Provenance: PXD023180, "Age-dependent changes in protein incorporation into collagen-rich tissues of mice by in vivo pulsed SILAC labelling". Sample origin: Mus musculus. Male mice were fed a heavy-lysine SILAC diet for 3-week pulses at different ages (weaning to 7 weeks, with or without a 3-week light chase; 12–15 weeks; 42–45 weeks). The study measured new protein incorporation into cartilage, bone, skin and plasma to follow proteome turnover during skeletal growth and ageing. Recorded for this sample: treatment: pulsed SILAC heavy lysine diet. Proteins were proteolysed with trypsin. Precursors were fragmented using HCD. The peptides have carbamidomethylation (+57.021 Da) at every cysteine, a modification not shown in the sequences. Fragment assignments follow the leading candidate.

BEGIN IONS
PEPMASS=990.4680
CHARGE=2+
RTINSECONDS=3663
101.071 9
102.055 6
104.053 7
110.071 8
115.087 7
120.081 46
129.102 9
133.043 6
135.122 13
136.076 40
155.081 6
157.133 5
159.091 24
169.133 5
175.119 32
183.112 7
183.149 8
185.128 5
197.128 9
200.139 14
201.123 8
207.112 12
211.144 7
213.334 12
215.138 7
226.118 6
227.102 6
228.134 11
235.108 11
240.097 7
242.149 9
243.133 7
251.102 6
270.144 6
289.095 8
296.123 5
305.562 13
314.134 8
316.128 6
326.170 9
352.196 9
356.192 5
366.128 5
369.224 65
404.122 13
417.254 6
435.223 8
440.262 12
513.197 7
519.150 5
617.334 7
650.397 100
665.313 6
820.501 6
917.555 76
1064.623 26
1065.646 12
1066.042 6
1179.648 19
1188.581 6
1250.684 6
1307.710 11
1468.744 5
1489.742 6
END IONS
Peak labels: y1 +R (175.119); y3 +PP (369.224); y4 +A (440.262); y6 +PL (650.397); y8 +GI (820.501); y9 +P (917.555); y10 +F (1064.623); y11 +D (1179.648); y12 +A (1250.684); y13 +G (1307.710); b2 +FS (235.108); b4 +YD (513.197); y3-NH3 (352.196); y12-NH3++ (617.334); a2 (207.112); int. PG (155.081); int. LA-CO (157.133); int. IP-CO (183.149); int. LA (185.128); int. IP (211.144); int. SY (251.102); int. CGA (289.095); int. SYD (366.128); int. DCGA (404.122); imm(F) (120.081); imm(C(cam)) (133.043); imm(Y) (136.076)
Candidate sequences: {"FSYDCGADFPGIPLAPPR": "99%"}
Theoretical neutral mass: 1978.9247 Da
Matched intensity: 64%
Bonds covered: 12 of 17
Observed mass: 1978.921 Da
Residues the ladder does not order: F1-S2, Y3-D4, G11-I12, P13-L14